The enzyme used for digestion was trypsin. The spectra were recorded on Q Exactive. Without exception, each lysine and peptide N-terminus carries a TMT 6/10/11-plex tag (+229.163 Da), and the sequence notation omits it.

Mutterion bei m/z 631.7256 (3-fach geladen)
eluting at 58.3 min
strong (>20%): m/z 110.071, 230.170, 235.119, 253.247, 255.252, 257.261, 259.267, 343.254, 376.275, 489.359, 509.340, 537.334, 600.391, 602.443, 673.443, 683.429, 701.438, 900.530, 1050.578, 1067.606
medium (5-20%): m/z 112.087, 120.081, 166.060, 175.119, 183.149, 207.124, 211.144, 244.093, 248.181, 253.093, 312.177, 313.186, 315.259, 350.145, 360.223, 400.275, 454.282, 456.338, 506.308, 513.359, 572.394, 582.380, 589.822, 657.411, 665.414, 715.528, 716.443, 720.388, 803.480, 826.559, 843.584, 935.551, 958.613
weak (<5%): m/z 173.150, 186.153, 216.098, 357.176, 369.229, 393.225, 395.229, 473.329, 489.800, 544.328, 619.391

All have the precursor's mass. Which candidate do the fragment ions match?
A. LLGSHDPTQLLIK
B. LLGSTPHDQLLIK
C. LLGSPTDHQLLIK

B

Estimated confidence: 0.99
Matched peaks:
* 110.071 = imm H
* 230.170 = intact tag
* 315.259 = a1
* 343.254 = b1
* 350.145 = PHD internal
* 357.176 = DQL internal
* 376.275 = y1
* 456.338 = b2
* 489.359 = y2
* 513.359 = b3
* 572.394 = a4
* 582.380 = b4-H2O
* 589.822 = b9²⁺
* 600.391 = b4
* 602.443 = y3
* 673.443 = a5
* 683.429 = b5-H2O
* 701.438 = b5
* 715.528 = y4
* 826.559 = y5-NH3
* 843.584 = y5
* 935.551 = b7
* 958.613 = y6
* 1050.578 = b8
Probably co-isolated: LGHISQEPSPLIAFR (3+, m/z 632.03): y1 175.119, y3 393.225, b2 400.275, y4 506.308, b3 537.334, y5 619.391, y6 716.443, y7 803.480, y8 900.530